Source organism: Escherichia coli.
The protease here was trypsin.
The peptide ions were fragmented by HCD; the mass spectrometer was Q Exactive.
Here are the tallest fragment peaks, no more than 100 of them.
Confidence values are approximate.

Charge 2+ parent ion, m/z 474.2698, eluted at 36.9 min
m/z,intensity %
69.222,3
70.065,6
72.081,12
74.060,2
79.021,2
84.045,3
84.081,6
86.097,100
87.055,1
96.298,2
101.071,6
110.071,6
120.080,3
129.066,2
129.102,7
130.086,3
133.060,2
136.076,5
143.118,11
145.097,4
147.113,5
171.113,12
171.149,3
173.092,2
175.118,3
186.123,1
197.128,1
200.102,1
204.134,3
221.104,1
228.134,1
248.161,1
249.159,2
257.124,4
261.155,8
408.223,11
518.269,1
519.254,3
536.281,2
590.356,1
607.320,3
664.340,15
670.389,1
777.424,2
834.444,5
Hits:
1. LGLGAQFGGK: firm
Modified residues: none
Formula: C43H70N12O12
Error: +1.5 ppm
Matched intensity: 78%
Bond coverage: 9 of 9
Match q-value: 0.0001
Order taken from the database: none
Marked peaks: 147.113: y1 | 204.134: y2 | 261.155: y3 | 408.223: y4 | 536.281: y5 | 607.320: y6 | 664.340: y7 | 777.424: y8 | 834.444: y9 | 171.113: b2 | 129.102: y1-H2O | 130.086: y1-NH3 | 186.123: y2-H2O | 519.254: y5-NH3 | 143.118: a2 | 129.066: int. GA | 200.102: int. AQ | 228.134: int. GLG | 257.124: int. GAQ | 84.045: imm Q-NH3 | 84.081: imm K-NH3 | 86.097: imm L/I | 101.071: imm Q | 120.080: imm F